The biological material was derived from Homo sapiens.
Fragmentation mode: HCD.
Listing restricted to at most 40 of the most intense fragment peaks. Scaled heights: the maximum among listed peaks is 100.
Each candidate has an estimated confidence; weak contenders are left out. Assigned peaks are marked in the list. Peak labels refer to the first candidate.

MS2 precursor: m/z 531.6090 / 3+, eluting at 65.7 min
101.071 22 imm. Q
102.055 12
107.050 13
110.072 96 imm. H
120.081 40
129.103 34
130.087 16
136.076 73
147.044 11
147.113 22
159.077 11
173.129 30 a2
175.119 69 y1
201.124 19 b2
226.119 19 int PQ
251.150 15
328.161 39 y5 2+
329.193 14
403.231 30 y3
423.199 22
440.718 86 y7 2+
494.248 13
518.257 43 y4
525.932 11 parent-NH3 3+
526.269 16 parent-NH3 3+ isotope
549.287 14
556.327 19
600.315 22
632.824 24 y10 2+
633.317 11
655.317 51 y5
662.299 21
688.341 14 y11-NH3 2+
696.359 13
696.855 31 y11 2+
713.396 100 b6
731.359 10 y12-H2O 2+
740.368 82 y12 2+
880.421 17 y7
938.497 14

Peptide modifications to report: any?
No modifications to list.

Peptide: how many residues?
Length: 13 residues.

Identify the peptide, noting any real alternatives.
LSQLRDPQHDLDR - 0.99